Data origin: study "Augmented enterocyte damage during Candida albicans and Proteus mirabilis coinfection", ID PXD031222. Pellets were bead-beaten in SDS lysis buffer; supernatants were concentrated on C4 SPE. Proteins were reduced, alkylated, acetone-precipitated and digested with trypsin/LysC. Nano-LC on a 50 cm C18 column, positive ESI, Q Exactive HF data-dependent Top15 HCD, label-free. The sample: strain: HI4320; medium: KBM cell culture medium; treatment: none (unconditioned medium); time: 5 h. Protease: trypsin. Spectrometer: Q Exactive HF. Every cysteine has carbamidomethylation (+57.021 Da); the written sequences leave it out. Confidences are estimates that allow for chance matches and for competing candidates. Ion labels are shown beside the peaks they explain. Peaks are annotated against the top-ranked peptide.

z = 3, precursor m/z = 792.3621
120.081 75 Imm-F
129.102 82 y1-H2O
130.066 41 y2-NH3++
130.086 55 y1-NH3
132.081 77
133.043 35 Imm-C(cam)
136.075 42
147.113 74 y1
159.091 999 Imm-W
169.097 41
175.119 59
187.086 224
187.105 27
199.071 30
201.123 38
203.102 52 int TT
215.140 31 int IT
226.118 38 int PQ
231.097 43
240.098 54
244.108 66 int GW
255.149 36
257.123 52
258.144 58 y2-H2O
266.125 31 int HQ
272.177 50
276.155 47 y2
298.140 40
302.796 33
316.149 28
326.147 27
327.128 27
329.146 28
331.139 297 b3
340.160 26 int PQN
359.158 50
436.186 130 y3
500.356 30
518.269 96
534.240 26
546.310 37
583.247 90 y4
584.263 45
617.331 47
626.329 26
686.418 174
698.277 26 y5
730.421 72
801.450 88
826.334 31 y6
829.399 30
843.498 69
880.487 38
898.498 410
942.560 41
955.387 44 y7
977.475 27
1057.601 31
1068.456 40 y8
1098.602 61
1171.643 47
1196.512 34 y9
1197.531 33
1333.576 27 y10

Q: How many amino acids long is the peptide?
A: A total of 20 residues.

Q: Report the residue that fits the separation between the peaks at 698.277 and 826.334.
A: Measured gap 128.057 versus residue mass 128.059: a match to glutamine (Q).

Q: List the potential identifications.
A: SGWITTGPQNHQLEQDFCEK [99%]

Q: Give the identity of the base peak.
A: The signal at m/z 159.091 corresponds to Imm-W, namely the immonium ion of tryptophan.